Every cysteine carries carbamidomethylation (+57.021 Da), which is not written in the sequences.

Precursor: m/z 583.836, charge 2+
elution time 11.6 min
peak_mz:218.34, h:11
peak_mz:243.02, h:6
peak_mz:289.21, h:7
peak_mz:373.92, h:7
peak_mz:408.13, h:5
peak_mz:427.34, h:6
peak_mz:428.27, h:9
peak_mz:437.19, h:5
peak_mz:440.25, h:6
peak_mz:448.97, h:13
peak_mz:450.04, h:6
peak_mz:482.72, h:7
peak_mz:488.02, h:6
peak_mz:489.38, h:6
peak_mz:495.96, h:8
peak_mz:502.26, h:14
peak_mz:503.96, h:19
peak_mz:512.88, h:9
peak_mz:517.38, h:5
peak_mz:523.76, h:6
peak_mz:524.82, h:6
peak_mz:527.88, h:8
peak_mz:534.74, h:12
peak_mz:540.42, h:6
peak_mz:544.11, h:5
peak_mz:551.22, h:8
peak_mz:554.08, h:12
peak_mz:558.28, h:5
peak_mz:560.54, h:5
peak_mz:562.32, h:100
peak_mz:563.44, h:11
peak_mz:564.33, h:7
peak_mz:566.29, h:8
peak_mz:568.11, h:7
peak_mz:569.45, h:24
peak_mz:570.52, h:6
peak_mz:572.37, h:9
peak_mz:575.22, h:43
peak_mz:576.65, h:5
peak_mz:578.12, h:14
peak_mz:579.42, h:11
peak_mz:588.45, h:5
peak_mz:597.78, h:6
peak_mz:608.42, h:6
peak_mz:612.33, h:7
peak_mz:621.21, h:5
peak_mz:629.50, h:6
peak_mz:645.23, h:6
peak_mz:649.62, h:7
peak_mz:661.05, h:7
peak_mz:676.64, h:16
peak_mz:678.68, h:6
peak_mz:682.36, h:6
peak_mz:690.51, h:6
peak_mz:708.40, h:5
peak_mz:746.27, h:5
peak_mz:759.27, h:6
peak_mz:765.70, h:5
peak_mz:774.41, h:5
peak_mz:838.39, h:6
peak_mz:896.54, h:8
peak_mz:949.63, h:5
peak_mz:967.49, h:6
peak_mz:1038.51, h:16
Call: AAQHK(carb)VTVAAK [good, 90%]
Monoisotopic mass: 1165.6568 Da | Bonds covered: 6 of 10 | From protein: Large ribosomal subunit protein uL30 (rpl-7, O01802) | Taxon: Caenorhabditis elegans
Annotated peaks:
562.32 b5-NH3+
575.22 prec-H2O++
503.96 y9-H2O++
448.97 y8++
563.44 b5-NH3+ isotope
579.42 b5+
218.34 y2+
512.88 y9++
896.54 y8+
289.21 y3+
489.38 y5+
588.45 y6+
949.63 b9+

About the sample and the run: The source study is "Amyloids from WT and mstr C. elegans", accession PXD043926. The sample under study is from Caenorhabditis elegans. Sample details: strain: N2; genotype: wild type; material: whole worms; time: young adult; extract: amyloid enrichment (water-recovered, NaCl-precipitated insoluble fraction). Digestion: trypsin. Spectra were acquired by HCD fragmentation; the instrument was Orbitrap Fusion Lumos. MS2 resolution: low (0.5 m/z tolerance).